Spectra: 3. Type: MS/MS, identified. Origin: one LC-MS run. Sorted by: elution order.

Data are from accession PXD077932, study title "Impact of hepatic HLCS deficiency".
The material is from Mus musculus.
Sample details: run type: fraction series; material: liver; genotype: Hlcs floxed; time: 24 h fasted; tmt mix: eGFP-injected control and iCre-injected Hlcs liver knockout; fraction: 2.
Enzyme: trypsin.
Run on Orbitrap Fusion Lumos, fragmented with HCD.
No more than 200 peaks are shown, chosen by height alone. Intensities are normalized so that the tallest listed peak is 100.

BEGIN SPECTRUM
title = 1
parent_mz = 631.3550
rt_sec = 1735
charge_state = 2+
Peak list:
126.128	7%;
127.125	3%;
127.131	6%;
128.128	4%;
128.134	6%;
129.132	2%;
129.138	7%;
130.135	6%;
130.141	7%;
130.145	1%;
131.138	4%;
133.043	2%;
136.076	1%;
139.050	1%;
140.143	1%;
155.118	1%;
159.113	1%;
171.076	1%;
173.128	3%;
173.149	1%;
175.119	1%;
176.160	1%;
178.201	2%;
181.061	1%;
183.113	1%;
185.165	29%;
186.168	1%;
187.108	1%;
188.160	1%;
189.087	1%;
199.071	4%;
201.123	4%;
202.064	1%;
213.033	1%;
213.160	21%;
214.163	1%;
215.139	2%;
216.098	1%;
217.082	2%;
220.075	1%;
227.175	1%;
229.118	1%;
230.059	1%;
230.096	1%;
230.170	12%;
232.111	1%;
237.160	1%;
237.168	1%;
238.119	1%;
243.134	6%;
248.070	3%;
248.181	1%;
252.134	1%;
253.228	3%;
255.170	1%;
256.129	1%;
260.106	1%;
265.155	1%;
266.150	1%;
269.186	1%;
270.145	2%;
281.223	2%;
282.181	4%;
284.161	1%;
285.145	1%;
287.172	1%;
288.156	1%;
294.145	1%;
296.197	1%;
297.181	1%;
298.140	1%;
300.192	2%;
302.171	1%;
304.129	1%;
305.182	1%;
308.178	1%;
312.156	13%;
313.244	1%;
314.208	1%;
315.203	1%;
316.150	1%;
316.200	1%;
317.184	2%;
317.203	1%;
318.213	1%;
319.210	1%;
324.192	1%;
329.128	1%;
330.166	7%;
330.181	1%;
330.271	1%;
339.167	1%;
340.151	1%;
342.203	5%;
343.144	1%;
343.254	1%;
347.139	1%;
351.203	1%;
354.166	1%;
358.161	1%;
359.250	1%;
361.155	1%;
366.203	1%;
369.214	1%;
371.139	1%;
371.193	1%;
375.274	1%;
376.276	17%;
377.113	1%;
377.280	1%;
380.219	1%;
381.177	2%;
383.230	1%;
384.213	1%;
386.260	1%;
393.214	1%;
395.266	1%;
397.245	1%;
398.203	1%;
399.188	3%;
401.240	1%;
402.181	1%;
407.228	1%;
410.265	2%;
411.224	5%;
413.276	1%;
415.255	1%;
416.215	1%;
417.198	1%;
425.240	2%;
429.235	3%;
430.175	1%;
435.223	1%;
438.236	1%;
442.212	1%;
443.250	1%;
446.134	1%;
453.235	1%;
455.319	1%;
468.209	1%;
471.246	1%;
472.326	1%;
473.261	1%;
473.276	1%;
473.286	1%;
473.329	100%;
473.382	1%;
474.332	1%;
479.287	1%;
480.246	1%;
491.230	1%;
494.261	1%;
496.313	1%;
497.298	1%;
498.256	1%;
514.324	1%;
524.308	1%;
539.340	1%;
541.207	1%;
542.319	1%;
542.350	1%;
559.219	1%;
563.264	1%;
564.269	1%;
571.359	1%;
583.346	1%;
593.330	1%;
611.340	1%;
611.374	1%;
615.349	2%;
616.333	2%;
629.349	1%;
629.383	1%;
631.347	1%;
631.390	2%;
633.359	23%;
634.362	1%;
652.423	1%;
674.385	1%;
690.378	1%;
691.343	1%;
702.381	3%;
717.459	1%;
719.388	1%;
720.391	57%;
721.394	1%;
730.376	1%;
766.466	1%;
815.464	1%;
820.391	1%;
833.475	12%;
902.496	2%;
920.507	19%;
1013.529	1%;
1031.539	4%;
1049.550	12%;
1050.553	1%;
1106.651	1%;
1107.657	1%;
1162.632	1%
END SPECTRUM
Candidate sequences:
* VLESLSC(cam)PK(tmt) (0.99)
PTMs: carbamidomethylation on C7 and a TMT 6/10/11-plex tag on K9
Intensity explained: 84%
Bond coverage: 8 of 8
Protein: GDH/6PGL endoplasmic bifunctional protein (H6pd, Q8CFX1)
Fragment ions: 473.329: y2 | 720.391: y4 | 185.165: a2 | 633.359: y3 | 213.160: b2 | 920.507: y6 | 376.276: y1 | 312.156: LES-H2O internal | 833.475: y5 | 230.170: cleaved tag | 1049.550: y7 | 126.128: reporter ion | 129.138: reporter ion | 330.166: LES internal | 130.141: reporter ion | 243.134: LE internal | 128.134: reporter ion | 130.135: reporter ion | 127.131: reporter ion | 411.224: b4-H2O | 342.203: b3 | 131.138: reporter ion | 128.128: reporter ion | 199.071: ES-H2O internal | 201.123: SL internal | 1031.539: y7-H2O | 173.128: SL-CO internal | 127.125: reporter ion | 429.235: b4 | 702.381: y4-H2O | 248.070: SC(cam) internal | 217.082: ES internal | 615.349: y3-H2O | 133.043: Imm-C(cam) | 215.139: LE-CO internal | 129.132: reporter ion | 616.333: y3-NH3 | 902.496: y6-H2O | 270.145: SLS-H2O internal | 288.156: SLS internal | 514.324: a5 | 815.464: y5-H2O | 343.144: LSC(cam)-H2O internal | 183.113: SL-H2O internal | 230.059: SC(cam)-H2O internal | 474.332: y2 13C | 524.308: b5-H2O | 417.198: ESLS internal | 401.240: a4 | 314.208: a3 | 189.087: ES-CO internal | 721.394: y4 13C | 324.192: b3-H2O | 220.075: SC(cam)-CO internal | 1162.632: y8 | 455.319: y2-H2O | 443.250: LESL internal | 361.155: LSC(cam) internal | 1050.553: y7 13C | 634.362: y3 13C | 377.280: y1 13C | 186.168: a2 13C | 542.319: b5 | 214.163: b2 13C | 359.250: y1-NH3 | 130.145: reporter ion | 611.340: b6-H2O | 629.349: b6

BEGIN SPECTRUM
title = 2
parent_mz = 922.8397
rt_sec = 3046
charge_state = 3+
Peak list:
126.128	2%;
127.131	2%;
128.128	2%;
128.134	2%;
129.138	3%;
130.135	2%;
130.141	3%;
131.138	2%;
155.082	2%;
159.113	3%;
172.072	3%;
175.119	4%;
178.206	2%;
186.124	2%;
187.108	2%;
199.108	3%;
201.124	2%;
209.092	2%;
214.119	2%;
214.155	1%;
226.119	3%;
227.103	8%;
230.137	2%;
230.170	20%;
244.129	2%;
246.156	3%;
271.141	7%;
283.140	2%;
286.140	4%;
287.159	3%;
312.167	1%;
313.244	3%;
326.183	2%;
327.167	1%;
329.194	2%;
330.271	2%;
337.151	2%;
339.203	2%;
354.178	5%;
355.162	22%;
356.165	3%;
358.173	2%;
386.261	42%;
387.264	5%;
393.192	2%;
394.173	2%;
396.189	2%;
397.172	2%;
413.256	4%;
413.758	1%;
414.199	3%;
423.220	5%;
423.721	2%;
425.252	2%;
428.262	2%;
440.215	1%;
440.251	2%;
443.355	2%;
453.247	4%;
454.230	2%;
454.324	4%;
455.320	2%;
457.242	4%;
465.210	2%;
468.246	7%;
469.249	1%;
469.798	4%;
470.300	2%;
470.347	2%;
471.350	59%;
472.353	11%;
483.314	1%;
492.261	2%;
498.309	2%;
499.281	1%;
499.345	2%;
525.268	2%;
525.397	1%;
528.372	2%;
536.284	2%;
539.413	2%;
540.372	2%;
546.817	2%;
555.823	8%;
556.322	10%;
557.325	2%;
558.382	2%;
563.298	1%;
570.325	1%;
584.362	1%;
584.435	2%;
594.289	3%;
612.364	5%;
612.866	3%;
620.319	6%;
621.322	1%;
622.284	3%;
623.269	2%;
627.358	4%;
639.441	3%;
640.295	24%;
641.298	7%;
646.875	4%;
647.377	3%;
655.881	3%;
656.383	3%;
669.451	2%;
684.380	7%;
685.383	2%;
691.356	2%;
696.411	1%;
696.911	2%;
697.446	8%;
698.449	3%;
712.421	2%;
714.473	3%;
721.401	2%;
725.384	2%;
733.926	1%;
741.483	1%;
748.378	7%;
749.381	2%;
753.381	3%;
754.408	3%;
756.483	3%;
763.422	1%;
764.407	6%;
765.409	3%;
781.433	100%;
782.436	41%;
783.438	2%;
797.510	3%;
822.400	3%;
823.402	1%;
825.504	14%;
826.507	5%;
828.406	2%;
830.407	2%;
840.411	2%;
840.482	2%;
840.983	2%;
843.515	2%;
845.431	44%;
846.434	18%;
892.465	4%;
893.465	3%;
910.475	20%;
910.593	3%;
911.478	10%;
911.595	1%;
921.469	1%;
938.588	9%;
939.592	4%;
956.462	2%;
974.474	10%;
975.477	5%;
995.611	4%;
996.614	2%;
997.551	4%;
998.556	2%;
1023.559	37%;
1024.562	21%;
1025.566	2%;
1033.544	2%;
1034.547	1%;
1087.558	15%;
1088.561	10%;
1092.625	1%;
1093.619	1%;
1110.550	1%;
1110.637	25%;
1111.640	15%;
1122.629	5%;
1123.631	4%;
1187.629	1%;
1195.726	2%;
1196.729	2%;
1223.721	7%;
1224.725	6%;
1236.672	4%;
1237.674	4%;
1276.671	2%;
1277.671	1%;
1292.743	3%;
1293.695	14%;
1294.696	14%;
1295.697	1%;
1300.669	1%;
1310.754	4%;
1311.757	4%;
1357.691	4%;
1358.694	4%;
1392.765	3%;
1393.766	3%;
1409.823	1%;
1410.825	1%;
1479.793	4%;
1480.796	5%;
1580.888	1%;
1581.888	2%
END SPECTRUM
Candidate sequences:
* LK(tmt)PEQLGDISVGNVLEPGAGAVM(ox)AR (0.99)
PTMs: a TMT 6/10/11-plex tag on K2 and oxidation on M23
Intensity explained: 81%
Bond coverage: 22 of 24
Protein: 3-ketoacyl-CoA thiolase A, peroxisomal (Acaa1a, Q921H8)
Fragment ions: 781.433: y9-CH4SO | 471.350: b2 | 845.431: y9 | 782.436: y9-CH4SO 13C | 1023.559: y11-CH4SO | 1110.637: b8 | 640.295: PEQLGD internal | 355.162: PEQ internal | 1024.562: y11-CH4SO 13C | 910.475: y10-CH4SO | 230.170: cleaved tag | 846.434: y9 13C | 1087.558: y11 | 1111.640: b8 13C | 825.504: b5 | 1293.695: y14-CH4SO | 1294.696: y14-CH4SO 13C | 472.353: b2 13C | 556.322: y6-CH4SO | 1088.561: y11 13C | 974.474: y10 | 911.478: y10-CH4SO 13C | 938.588: b6 | 555.823: b8²⁺ | 697.446: b4 | 468.246: PEQL internal | 1223.721: b9 | 271.141: VGN internal | 641.298: PEQLGD internal 13C | 684.380: y8-CH4SO | 748.378: y8 | 620.319: y6 | 1224.725: b9 13C | 354.178: PGAGA internal | 826.507: b5 13C | 1122.629: y12-CH4SO | 423.220: y9²⁺ | 1480.796: y16-CH4SO 13C | 612.364: b9²⁺ | 975.477: y10 13C | 175.119: y1 | 1236.672: y13-CH4SO | 1479.793: y16-CH4SO | 646.875: b10-H2O²⁺ | 939.592: b6 13C | 453.247: PGAGAV internal | 469.798: b6²⁺ | 1310.754: b10 | 1357.691: y14 | 413.256: b5²⁺ | 1237.674: y13-CH4SO 13C | 1358.694: y14 13C | 995.611: b7 | 1311.757: b10 13C | 1123.631: y12-CH4SO 13C | 286.140: LGD internal | 454.324: b2-NH3 | 627.358: y7-CH4SO | 226.119: PGA internal | 1292.743: b10-H2O | 129.138: reporter ion | 612.866: b9²⁺ 13C | 414.199: QLGD internal | 246.156: y2 | 910.593: a6 | 655.881: b10²⁺ | 647.377: b10-H2O²⁺ 13C | 356.165: PEQ internal 13C | 797.510: a5 | 1393.766: y15-CH4SO 13C | 698.449: b4 13C | 130.141: reporter ion | 656.383: b10²⁺ 13C | 1392.765: y15-CH4SO | 126.128: reporter ion | 685.383: y8-CH4SO 13C | 828.406: y9-NH3 | 840.983: b14²⁺ 13C | 749.381: y8 13C | 691.356: y7 | 329.194: y3-CH4SO | 130.135: reporter ion | 244.129: SVG internal | 358.173: SVGN internal | 712.421: K(tmt)PEQ internal | 1195.726: a9 | 337.151: PEQ-H2O internal | 131.138: reporter ion | 525.268: PEQLG internal | 423.721: y9²⁺ 13C | 840.482: b14²⁺ | 393.192: y3 | 443.355: a2 | 428.262: y4-CH4SO | 470.300: b6²⁺ 13C | 283.140: PGAG internal | 498.309: b7²⁺ | 783.438: y9-CH4SO 13C2 | 696.911: b11-H2O²⁺ 13C | 956.462: y10-H2O | 1196.729: a9 13C | 1581.888: b13 13C | 996.614: b7 13C | 1025.566: y11-CH4SO 13C2 | 128.134: reporter ion | 128.128: reporter ion | 492.261: y4 | 557.325: y6-CH4SO 13C | 546.817: b8-H2O²⁺ | 127.131: reporter ion | 669.451: a4 | 911.595: a6 13C | 621.322: y6 13C | 469.249: PEQL internal 13C | 1410.825: b11 13C | 413.758: b5²⁺ 13C | 1093.619: b8-NH3 | 1409.823: b11 | 696.411: b11-H2O²⁺ | 563.298: y5 | 733.926: b12²⁺ | 1092.625: b8-H2O | 1580.888: b13 | 1295.697: y14-CH4SO 13C2 | 584.362: K(tmt)PE internal | 1300.669: y13

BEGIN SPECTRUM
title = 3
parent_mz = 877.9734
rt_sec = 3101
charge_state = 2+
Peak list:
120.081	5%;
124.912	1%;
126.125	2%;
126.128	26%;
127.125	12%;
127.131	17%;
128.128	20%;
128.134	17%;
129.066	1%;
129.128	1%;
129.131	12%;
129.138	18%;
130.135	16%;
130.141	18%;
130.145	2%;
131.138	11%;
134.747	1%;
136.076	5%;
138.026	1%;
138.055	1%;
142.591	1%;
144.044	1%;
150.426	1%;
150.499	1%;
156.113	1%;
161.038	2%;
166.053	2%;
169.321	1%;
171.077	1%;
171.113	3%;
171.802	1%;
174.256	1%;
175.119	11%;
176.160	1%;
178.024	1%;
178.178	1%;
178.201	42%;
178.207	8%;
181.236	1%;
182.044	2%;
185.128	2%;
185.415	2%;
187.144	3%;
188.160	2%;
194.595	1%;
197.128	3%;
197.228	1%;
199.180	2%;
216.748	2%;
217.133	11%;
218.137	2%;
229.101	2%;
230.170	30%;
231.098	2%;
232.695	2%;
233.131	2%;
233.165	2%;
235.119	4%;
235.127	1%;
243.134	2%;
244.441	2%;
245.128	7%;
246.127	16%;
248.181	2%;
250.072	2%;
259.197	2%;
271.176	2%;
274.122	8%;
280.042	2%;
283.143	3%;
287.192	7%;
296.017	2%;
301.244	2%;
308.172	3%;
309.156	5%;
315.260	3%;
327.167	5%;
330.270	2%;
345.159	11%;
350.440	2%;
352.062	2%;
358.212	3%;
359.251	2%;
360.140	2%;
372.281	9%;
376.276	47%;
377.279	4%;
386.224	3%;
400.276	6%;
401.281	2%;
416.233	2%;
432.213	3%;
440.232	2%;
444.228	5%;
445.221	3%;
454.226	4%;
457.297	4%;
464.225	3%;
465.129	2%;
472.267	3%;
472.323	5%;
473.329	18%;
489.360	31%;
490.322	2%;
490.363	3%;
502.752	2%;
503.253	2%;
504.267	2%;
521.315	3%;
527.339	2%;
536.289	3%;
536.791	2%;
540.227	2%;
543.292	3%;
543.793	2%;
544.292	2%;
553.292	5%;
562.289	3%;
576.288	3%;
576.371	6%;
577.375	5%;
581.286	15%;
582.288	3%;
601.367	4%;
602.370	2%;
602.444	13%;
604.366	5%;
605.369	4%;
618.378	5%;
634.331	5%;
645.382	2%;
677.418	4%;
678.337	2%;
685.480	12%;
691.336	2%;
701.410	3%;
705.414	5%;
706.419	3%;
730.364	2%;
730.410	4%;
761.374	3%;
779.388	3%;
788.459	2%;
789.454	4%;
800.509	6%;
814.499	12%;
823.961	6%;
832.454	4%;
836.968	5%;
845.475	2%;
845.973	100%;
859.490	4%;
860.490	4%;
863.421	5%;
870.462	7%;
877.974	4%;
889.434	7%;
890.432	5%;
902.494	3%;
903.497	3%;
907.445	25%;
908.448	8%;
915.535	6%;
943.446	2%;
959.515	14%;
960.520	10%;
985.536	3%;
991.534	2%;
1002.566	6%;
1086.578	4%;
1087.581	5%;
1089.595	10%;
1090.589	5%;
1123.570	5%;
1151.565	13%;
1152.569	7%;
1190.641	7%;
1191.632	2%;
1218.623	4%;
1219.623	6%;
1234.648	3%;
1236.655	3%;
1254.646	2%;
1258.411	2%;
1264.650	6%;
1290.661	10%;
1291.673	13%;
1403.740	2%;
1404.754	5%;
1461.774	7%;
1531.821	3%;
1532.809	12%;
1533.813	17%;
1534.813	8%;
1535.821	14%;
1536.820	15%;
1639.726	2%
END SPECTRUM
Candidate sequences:
* (tmt)-GLGFTM(ox)ATEEAIIR isolated at M+1 (0.90)
PTMs: a TMT 6/10/11-plex tag on the N-terminus and oxidation on M6
Intensity explained: 38%
Bond coverage: 11 of 13
Protein: Major vault protein (Mvp, Q3THX5)
Fragment ions: 845.973: prec-CH4SO²⁺ 13C | 230.170: cleaved tag | 126.128: reporter ion | 128.128: reporter ion | 129.138: reporter ion | 130.141: reporter ion | 127.131: reporter ion | 128.134: reporter ion | 130.135: reporter ion | 1291.673: y12-CH4SO 13C | 129.131: reporter ion | 127.125: reporter ion | 131.138: reporter ion | 175.119: y1 | 1290.661: y12-CH4SO | 372.281: a2 | 287.192: b1 | 400.276: b2 | 1219.623: b10-CH4SO 13C | 576.371: a4 | 1087.581: y10-CH4SO 13C | 472.323: y4 | 705.414: b5 | 604.366: b4 | 120.081: Imm-F | 577.375: a4 13C | 457.297: b3 | 605.369: b4 13C | 1218.623: b10-CH4SO | 860.490: b7-CH4SO 13C | 601.367: y5 | 677.418: a5 | 859.490: b7-CH4SO | 1086.578: y10-CH4SO | 730.410: y6 | 902.494: y8 | 903.497: y8 13C | 706.419: b5 13C | 985.536: y9-CH4SO | 259.197: a1 | 130.145: reporter ion | 845.475: prec-CH4SO²⁺ | 416.233: y7²⁺ | 602.370: y5 13C | 401.281: b2 13C | 126.125: reporter ion | 271.176: y2-NH3 | 129.128: reporter ion